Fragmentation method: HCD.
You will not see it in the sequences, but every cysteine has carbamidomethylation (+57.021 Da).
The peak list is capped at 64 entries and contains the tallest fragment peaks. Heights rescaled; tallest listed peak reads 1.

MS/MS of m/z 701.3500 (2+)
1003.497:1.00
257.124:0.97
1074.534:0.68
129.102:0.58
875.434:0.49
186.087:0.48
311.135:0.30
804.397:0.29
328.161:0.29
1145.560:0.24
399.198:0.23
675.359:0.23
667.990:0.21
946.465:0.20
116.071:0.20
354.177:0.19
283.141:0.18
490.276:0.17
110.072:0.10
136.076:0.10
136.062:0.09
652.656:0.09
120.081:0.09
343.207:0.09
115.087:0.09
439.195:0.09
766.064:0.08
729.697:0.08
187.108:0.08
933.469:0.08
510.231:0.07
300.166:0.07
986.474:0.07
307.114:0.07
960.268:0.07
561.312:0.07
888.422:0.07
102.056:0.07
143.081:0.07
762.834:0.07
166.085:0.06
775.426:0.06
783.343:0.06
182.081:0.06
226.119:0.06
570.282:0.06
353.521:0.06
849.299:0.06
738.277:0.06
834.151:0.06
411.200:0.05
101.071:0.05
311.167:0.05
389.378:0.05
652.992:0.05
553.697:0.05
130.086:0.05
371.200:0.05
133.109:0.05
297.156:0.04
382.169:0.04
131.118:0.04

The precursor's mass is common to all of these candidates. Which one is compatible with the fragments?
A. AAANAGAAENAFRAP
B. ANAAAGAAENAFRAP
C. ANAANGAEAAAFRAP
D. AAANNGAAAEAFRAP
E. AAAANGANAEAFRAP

The answer is ANAAAGAAENAFRAP, option B.

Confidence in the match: 0.99
Fragment assignments: {"Imm-E": 102.06, "int AA-28": 115.09, "y1": 116.07, "Imm-F": 120.08, "int AA": 143.08, "b2": 186.09, "y2": 187.11, "b3": 257.12, "a4": 300.17, "b4-17": 311.14, "b4": 328.16, "y3": 343.21, "a5": 371.20, "b5-17": 382.17, "b5": 399.20, "b6-17": 439.20, "y4": 490.28, "b7-17": 510.23, "y5": 561.31, "y6": 675.36, "y7": 804.40, "y8": 875.43, "y9": 946.47, "y10-17": 986.47, "y10": 1003.50, "y11": 1074.53, "y12": 1145.56}